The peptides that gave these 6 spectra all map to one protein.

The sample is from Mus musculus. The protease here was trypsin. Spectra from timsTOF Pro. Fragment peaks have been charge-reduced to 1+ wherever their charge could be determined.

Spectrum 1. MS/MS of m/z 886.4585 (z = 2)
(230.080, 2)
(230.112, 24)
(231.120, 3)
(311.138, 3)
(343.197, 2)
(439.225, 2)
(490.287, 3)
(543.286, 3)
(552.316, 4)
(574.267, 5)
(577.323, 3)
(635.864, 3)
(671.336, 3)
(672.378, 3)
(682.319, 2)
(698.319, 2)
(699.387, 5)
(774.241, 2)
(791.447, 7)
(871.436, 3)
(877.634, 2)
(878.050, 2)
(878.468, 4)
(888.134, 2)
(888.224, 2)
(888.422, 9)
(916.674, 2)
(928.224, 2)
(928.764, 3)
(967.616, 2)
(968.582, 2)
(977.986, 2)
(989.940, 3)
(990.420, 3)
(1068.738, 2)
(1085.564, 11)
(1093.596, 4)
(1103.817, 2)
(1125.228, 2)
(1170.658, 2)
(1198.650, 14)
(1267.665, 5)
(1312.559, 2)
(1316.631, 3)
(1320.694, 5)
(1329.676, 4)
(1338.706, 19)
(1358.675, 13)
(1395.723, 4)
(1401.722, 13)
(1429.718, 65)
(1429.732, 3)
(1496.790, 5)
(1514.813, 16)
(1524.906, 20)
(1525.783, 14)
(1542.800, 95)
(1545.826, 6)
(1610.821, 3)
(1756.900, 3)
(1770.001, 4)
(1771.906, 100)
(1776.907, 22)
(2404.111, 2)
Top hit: SLHTLFGDK(+86.04)LC(+57.02)AIPN (90%)
Fragment annotation:
230.112: y2
343.197: y3
439.225: b4
543.286: b9^2+
552.316: b5
574.267: y5
671.336: b11-NH3^2+
699.387: b6
871.436: b8
1085.564: b9
1170.658: a10
1198.650: b10
1358.675: b11
1401.722: a12
1429.718: b12
1514.813: a13
1525.783: b13-NH3
1542.800: b13
1771.906: prec

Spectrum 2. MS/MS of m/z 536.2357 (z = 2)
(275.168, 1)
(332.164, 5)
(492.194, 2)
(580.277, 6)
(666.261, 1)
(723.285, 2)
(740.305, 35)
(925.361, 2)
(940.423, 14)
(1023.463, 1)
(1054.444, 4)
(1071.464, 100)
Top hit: MK(+72.02)C(+57.02)SSMQK (90%)
Fragment annotation:
275.168: y2
332.164: b2
492.194: b3
580.277: y5
666.261: b5
723.285: y6-NH3
740.305: y6
925.361: b7
940.423: y7
1071.464: prec

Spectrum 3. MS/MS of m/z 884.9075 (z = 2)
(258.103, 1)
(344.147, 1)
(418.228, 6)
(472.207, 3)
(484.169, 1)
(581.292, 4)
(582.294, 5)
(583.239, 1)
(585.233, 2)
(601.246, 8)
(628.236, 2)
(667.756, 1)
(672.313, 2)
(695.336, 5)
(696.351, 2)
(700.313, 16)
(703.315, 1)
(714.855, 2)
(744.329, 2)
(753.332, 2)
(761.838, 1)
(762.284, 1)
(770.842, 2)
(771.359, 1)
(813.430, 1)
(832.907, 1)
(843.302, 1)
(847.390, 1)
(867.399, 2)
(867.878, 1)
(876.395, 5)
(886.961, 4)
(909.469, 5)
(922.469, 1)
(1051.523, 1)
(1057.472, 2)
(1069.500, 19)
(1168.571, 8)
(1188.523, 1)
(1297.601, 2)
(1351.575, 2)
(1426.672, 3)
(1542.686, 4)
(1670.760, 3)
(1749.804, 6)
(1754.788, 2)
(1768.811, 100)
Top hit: VEDQEVC(+57.02)K(+86.04)NYAEAK (90%)
Fragment annotation:
344.147: b3
418.228: y4
472.207: b4
581.292: y5
583.239: b5-H2O
601.246: b5
695.336: y6
700.313: b6
703.315: b11-NH3^2+
761.838: y12-H2O^2+
770.842: y12^2+
843.302: b7-NH3
876.395: prec-NH3^2+
909.469: y7
1069.500: y8
1168.571: y9
1188.523: b9
1297.601: y10
1351.575: b10
1768.811: prec

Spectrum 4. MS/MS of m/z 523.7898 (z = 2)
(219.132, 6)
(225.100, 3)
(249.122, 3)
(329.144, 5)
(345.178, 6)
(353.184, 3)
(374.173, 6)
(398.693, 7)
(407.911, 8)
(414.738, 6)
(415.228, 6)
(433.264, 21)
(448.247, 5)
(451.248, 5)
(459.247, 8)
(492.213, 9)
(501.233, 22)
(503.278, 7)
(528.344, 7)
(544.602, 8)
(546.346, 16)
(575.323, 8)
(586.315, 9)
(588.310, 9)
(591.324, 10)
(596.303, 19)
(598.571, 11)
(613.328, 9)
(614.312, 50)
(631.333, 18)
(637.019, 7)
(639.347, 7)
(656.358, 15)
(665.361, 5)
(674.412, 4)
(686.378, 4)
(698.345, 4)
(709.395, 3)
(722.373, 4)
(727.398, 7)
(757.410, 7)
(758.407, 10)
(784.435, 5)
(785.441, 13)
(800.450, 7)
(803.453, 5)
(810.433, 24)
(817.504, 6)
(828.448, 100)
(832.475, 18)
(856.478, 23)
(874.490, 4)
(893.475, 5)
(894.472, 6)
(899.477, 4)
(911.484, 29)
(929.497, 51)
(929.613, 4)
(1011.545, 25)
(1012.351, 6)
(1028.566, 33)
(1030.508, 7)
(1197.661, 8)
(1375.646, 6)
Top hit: ATAEQLK(+86.04)TV (90%)
Fragment annotation:
219.132: y2
329.144: internal-AEQ
433.264: y3
501.233: b5
528.344: y4-H2O
546.346: y4
596.303: b6-H2O
614.312: b6
674.412: y5
785.441: y6-H2O
800.450: a7
803.453: y6
810.433: b7-H2O
828.448: b7
856.478: y7-H2O
874.490: y7
911.484: b8-H2O
929.497: b8

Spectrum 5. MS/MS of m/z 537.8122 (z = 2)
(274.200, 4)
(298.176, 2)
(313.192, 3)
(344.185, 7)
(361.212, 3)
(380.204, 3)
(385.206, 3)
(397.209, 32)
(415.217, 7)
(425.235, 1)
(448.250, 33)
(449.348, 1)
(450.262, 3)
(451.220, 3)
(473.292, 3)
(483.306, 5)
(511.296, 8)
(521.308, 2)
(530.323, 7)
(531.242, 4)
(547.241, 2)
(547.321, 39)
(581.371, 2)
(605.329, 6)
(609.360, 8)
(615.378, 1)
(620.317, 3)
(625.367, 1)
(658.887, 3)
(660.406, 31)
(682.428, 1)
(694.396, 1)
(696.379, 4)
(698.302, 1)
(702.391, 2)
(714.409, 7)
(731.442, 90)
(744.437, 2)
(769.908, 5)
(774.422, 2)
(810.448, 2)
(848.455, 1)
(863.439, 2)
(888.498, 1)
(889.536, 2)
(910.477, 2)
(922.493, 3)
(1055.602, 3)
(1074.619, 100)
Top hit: EK(+86.04)ALVSSVR (90%)
Fragment annotation:
344.185: b2
361.212: y3
397.209: b3-H2O
415.217: b3
448.250: y4
473.292: y8^2+
547.321: y5
609.360: b5-H2O
660.406: y6
696.379: b6-H2O
714.409: b6
731.442: y7
1074.619: prec

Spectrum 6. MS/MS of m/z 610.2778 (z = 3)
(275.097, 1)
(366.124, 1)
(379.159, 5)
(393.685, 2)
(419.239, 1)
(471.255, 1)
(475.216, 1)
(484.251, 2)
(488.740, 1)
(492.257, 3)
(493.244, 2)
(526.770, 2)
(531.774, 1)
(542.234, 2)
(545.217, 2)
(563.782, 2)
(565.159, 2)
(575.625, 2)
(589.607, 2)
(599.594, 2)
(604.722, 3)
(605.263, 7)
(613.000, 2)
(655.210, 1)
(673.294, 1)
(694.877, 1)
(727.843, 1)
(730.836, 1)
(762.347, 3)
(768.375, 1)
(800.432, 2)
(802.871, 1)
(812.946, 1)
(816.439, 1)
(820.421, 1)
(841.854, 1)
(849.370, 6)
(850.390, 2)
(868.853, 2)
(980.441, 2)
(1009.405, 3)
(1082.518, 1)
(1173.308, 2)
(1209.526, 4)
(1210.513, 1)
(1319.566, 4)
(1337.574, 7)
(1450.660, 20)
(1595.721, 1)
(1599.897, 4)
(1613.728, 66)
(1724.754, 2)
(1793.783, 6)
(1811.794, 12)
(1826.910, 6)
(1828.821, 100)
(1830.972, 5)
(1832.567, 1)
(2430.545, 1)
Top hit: SQYLQK(+72.02)C(+57.02)SYDEHAK (90%)
Fragment annotation:
379.159: b3
475.216: b4-NH3
484.251: y4
605.263: y9^2+
673.294: b10^2+
762.347: y6
820.421: b6
841.854: b13^2+
849.370: y7
980.441: b7
1009.405: y8
1209.526: y9
1319.566: y10-H2O
1337.574: y10
1450.660: y11
1595.721: y12-H2O
1613.728: y12
1724.754: y13-NH3
1828.821: prec

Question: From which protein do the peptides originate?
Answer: Albumin (Alb, P07724).

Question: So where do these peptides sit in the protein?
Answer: SQYLQKCSYDEHAK (52-65), SLHTLFGDKLCAIPN (89-103), EKALVSSVR (211-219), MKCSSMQK (222-229), VEDQEVCKNYAEAK (334-347), ATAEQLKTV (563-571).

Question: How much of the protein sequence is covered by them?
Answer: They cover 11% of the protein, 69 of its 608 residues.